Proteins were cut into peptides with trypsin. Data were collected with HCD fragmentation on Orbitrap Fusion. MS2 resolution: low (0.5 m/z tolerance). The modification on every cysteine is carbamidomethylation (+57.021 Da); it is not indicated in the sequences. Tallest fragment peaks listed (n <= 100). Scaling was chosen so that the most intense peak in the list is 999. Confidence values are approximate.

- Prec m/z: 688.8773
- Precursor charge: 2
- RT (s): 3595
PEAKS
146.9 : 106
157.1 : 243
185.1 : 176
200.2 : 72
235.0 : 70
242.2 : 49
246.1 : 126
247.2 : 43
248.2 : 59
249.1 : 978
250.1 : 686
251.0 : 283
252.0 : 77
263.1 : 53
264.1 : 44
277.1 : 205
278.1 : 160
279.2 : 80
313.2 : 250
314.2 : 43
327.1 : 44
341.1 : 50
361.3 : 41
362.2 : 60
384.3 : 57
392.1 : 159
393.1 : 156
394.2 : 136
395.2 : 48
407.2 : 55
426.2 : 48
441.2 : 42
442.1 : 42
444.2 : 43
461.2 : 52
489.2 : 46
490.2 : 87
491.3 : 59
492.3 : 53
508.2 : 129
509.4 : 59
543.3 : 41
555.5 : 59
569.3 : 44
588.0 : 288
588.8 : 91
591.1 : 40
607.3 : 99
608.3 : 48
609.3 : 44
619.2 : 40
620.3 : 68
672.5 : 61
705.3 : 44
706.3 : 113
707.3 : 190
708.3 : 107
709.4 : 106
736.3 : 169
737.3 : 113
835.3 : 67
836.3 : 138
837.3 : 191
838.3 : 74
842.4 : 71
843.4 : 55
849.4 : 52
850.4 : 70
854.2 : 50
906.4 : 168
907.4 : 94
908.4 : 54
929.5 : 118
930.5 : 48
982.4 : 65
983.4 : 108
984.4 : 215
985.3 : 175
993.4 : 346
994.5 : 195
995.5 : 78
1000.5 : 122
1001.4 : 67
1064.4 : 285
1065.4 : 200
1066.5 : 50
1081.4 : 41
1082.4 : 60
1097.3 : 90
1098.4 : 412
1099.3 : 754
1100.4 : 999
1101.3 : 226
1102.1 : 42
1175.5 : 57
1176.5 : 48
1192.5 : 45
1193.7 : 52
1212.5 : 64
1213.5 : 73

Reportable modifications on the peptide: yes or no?
Yes. The peptide carries the following: oxidation on M11.

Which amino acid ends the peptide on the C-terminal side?
It is lysine (K).

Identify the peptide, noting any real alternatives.
ALQASGLEVTM[Oxidation]IK - 99%

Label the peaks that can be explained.
146.9 [y1] | 407.2 [y3] | 508.2 [y4] | 607.3 [y5] | 736.3 [y6] | 849.4 [y7] | 906.4 [y8] | 993.4 [y9] | 1064.4 [y10] | 1192.5 [y11] | 185.1 [b2] | 313.2 [b3] | 384.3 [b4] | 242.2 [y2-H2O] | 490.2 [y4-H2O] | 1212.5 [b12-H2O] | 1213.5 [b12-NH3] | 157.1 [a2] | 509.4 [y4 isotope] | 608.3 [y5 isotope] | 907.4 [y8 isotope] | 994.5 [y9 isotope] | 1065.4 [y10 isotope]